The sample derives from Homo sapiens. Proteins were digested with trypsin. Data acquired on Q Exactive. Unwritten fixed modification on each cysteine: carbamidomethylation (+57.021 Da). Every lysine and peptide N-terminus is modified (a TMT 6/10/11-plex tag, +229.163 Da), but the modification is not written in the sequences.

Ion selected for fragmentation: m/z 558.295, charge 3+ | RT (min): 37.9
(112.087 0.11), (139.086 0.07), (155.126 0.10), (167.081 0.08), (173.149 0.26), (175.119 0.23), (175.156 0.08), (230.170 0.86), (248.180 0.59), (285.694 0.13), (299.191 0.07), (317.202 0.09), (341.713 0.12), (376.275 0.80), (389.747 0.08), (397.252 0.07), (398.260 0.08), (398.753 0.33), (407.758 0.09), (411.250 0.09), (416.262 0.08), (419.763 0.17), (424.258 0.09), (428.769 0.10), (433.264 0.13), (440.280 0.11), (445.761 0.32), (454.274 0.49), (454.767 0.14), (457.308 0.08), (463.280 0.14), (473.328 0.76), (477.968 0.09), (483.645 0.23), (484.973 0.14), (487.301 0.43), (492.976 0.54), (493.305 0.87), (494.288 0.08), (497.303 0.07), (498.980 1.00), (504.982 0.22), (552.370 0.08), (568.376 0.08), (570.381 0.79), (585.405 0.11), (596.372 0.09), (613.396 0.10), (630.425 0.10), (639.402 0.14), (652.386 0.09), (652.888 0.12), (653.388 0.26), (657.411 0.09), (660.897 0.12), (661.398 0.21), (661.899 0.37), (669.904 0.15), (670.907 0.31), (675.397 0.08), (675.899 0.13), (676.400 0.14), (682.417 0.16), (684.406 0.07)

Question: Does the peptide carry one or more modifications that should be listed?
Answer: Yes, as follows: phosphorylation on S5 and phosphorylation on S7.

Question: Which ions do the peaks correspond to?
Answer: 376.28 -> y1 +K | 473.33 -> y2 +P | 570.38 -> y3 +P | 285.69 -> y3^2 | 457.31 -> b2 +AR | 613.40 -> b4 +GV | 552.37 -> y3-H2O | 639.40 -> y4-H3PO4 | 398.26 -> y5-H3PO4^2 | 440.28 -> b2-NH3 | 497.30 -> b3-NH3 | 596.37 -> b4-NH3 | 682.42 -> b5-H3PO4 | 341.71 -> b5-H3PO4^2 | 419.76 -> b6-H3PO4^2 | 585.41 -> a4 | 112.09 -> imm R-NH3 | 230.17 -> tag ion

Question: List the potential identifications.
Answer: ARGVS[Phospho]RS[Phospho]PPK 0.99

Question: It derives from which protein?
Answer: Smad nuclear-interacting protein 1 (SNIP1, Q8TAD8), residues 70 to 79.

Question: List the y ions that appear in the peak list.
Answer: y1, y2 and y3.

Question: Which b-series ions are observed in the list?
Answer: b2 and b4.